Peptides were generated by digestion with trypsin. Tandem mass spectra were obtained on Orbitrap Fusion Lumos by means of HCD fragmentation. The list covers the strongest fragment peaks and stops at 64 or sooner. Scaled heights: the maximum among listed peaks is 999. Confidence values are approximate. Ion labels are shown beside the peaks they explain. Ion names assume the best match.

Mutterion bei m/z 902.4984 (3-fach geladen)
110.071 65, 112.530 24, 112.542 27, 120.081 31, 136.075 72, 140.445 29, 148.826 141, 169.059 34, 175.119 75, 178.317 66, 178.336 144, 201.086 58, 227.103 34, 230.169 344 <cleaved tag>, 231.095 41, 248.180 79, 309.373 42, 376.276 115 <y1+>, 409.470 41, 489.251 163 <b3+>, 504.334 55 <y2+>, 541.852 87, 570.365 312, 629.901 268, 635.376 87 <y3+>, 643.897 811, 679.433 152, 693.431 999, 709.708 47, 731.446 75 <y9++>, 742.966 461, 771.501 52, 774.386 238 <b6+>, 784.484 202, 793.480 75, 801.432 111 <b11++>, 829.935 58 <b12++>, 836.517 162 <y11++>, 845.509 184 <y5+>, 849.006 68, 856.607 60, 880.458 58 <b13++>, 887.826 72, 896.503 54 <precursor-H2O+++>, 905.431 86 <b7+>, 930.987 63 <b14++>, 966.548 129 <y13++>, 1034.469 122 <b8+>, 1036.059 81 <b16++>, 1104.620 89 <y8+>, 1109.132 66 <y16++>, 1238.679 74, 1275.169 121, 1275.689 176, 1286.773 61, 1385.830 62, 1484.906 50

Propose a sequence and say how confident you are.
{"(+229.16)-SGDLGDMEPLK(+229.16)GTTPLMQK(+229.16)": 0.99}

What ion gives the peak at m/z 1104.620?
Identity of m/z 1104.620: y8+ - the last 8 residues (GTTPLMQK), charge 1+.

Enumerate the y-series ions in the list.
y1, y2, y3, y5, y8, y9, y11, y13 and y16.

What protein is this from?
Isoform 1AC of Catenin delta-1 (CTNND1, O60716-3), residues 920 to 938.

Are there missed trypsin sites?
1 found, after K11.